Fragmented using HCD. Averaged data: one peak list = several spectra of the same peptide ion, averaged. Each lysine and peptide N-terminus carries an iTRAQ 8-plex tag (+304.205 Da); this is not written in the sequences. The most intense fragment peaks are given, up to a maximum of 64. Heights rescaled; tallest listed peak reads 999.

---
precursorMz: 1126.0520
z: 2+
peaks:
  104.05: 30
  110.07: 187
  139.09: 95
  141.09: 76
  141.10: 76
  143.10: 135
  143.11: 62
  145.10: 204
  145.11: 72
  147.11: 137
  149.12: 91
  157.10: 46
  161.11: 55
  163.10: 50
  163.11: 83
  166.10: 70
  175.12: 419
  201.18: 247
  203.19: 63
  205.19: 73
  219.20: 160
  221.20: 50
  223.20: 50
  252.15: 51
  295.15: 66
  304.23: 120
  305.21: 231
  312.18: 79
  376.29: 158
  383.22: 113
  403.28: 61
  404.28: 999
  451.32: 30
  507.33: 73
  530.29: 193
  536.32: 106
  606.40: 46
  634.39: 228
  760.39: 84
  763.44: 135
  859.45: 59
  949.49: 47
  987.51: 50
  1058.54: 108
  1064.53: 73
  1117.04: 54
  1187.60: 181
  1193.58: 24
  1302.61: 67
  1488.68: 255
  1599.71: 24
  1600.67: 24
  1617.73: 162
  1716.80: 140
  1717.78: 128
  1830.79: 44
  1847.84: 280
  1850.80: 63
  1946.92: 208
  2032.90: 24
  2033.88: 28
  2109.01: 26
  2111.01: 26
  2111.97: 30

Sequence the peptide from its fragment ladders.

Given a precursor m/z of 1126.0520 and a charge of 2+, the neutral mass equals 2250.089 Da.

From a start of water plus a proton (19.018), the y ions read from the C-terminal end:
y1 175.12: +156.10 = R
y2 312.18: +137.06 = H
y3 383.22: +71.04 = A
y4 530.29: +147.07 = F
y6 760.39: +230.10 = a gap that fits E + T, or M + V (order open)
y7 859.45: +99.06 = V
y8 987.51: +128.06 = Q
y9 1058.54: +71.03 = A
y10 1187.60: +129.06 = E
y11 1302.61: +115.01 = D
y? 1488.68: +186.07 = a gap that fits W, or A + D, or E + G (order open)
y? 1617.73: +129.05 = E
y? 1716.80: +99.07 = V
y? 1847.84: +131.04 = M
From the end of the y ladder to the whole peptide (MH+): 403.26 = V with the terminal +304.21

b ions, from the N-terminus, starting at a proton (1.007):
b1 404.28: +403.27 = V with the terminal +304.21
b3 634.39: +230.11 = a gap that fits E + T, or M + V (order open)
b4 763.44: +129.05 = E
b6 949.49: +186.05 = a gap that fits A + D, or E + G (order open)
b7 1064.53: +115.04 = D
b8 1193.58: +129.05 = E

From these steps alone: VMVE[186.05]DEAQV[230.10]FAHR.

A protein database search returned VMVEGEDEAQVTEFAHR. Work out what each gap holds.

GE weighs 186.064, for the gap of 186.05.
TE weighs 230.090, for the gap of 230.10.
Peptide mass: 2250.089 Da (calculated).

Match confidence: 0.99
Matched peaks:
* 404.28 = b1
* 175.12 = y1
* 1847.84 = y16
* 1488.68 = y13
* 305.21 = tag ion
* 634.39 = b3
* 530.29 = y4
* 110.07 = immonium H
* 1187.60 = y10
* 1617.73 = y14
* 376.29 = a1
* 1716.80 = y15
* 763.44 = b4
* 1717.78 = y15 iso1
* 383.22 = y3
* 1058.54 = y9
* 760.39 = y6
* 312.18 = y2
* 507.33 = a2
* 1064.53 = b7
* 1302.61 = y11
* 295.15 = y2-NH3
* 859.45 = y7
* 1117.04 = precursor-H2O 2+
* 987.51 = y8
* 949.49 = b6
* 606.40 = a3
* 1830.79 = y16-NH3
* 104.05 = immonium M
* 1193.58 = b8
* 1599.71 = y14-H2O